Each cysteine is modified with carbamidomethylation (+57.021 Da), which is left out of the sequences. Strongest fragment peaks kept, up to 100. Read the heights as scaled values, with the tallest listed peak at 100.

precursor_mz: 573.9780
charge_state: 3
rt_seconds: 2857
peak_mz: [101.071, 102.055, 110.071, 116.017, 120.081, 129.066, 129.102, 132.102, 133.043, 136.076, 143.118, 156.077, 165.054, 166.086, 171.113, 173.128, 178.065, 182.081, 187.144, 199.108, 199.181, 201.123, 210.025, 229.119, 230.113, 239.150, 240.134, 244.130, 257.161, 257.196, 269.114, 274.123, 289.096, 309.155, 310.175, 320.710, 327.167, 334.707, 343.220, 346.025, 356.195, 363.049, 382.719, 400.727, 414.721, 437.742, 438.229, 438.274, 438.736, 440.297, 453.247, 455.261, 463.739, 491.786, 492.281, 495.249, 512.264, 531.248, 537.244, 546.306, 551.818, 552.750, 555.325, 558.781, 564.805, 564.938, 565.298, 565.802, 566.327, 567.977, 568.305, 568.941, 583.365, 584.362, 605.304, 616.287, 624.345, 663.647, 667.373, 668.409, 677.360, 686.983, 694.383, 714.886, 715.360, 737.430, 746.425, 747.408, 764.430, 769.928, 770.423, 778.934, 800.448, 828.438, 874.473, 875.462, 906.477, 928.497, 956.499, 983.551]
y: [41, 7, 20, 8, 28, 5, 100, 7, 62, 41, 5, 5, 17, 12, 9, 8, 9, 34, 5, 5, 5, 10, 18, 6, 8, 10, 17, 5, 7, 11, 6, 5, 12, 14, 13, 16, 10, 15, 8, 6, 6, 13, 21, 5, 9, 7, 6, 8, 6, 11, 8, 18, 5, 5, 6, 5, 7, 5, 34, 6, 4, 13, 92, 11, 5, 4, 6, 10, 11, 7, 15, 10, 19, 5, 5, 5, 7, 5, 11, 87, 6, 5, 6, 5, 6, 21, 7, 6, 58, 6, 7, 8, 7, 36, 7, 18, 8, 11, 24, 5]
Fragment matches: y1 at 182.081; y2 at 310.175; y3 at 438.274; y4 at 566.327; y5 at 667.373; y6 at 764.430; y6^2 at 382.719; b4 at 440.297; b5 at 555.325; b6 at 668.409; b6^2 at 334.707; b7 at 828.438; b7^2 at 414.721; b8 at 956.499; b13^2 at 769.928; y6-18 at 746.425; y6-17 at 747.408; y7-18 at 874.473; y7-17 at 875.462; y7-18^2 at 437.742; y7-17^2 at 438.229; a7 at 800.448; a8 at 928.497; prec-18^3 at 567.977; prec-17^3 at 568.305; internal QPT-18 at 309.155; internal QPT at 327.167; internal PTQK at 455.261; imm(Q) at 101.071; imm(C(cam)) at 133.043; imm(Y) at 136.076
Possible sequences:
- GRLIDLCQPTQKKY (secure, 99%)
Modifications: only the fixed ones; Elemental formula: C75H126N22O22S; Mass error: -0.9 ppm; Share of listed intensity explained: 51%; Bond coverage: 10 of 13; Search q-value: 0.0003; Protein: Structural maintenance of chromosomes protein 1A (SMC1A, Q14683); Protein positions: 517-530; Order not shown by the fragments: G1-I4

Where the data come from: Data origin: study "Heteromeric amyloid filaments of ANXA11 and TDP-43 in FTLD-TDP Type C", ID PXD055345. Organism: Homo sapiens. The sample: material: prefrontal cortex, sarkosyl-insoluble filament extract; clinical group: FTLD-TDP type C; extract: sarkosyl-insoluble, chymotrypsin digest; fraction: 3. Digestion: chymotrypsin. For these measurements the instrument was Q Exactive Plus and fragmentation was done by HCD.